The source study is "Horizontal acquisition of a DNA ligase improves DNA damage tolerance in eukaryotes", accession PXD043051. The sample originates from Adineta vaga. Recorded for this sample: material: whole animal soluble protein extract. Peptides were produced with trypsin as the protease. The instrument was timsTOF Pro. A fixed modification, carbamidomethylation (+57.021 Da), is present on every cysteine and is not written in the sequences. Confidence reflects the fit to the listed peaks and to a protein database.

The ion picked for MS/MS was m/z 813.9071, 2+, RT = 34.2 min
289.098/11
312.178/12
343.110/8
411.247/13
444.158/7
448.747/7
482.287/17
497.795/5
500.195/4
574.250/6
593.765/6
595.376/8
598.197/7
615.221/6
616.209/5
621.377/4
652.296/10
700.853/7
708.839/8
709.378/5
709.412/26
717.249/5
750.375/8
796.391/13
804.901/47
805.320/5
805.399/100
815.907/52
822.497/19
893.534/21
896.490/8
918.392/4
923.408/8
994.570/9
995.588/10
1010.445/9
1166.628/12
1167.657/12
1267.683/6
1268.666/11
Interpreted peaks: precursor-NH3++ = 805.399, precursor-H2O++ = 804.901, y6 = 709.412, y8 = 893.534, y7 = 822.497, y4 = 482.287, y3 = 411.247, y2 = 312.178, y11 = 1166.628, b2 = 289.098, y9 = 994.570, y5 = 595.376, b3-NH3 = 343.110, b4-NH3 = 444.158, b6-H2O = 615.221, y12 = 1267.683, y9++ = 497.795, b7-NH3 = 717.249, b6-NH3 = 616.209, b8 = 805.320, b5-H2O = 500.195, b9 = 918.392
Ranking:
1) QCATGDTALNLAVHR - 99%
Modifications: only the fixed ones; Formula: C66H111N23O23S